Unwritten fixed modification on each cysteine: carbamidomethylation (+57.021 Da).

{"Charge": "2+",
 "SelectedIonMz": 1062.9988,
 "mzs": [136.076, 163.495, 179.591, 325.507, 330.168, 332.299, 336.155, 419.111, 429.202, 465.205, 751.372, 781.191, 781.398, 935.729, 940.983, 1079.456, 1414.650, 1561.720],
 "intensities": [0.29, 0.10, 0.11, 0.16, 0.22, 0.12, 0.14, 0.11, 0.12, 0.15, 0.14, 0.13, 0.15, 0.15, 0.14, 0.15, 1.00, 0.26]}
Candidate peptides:
1. YATEVFPDFFQYDDVLR | 0.90
Modified residues: none
Chemical formula: C101H137N21O30
Theoretical neutral mass: 2123.9840 Da
Backbone bonds with an ion: 4 of 16
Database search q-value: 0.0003
Protein match: Uncharacterized protein (Tb03.28C22.60, Q57WE0)
Location: 409-425
Measured neutral mass: 2123.983 Da
Order not shown by the fragments: Y1-T3, P7-R17
Interpreted peaks: immonium Y at 136.076 | int. TEV at 330.168 | b3 at 336.155 | b4 at 465.205 | y11 at 1414.650 | y12 at 1561.720

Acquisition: Taxon: Trypanosoma brucei. Recorded for this sample: material: cells; time: bloodstream form. Enzyme used for proteolysis: trypsin. Spectra were acquired on Q Exactive. Charge deconvolution was applied to those fragments whose charge was readable.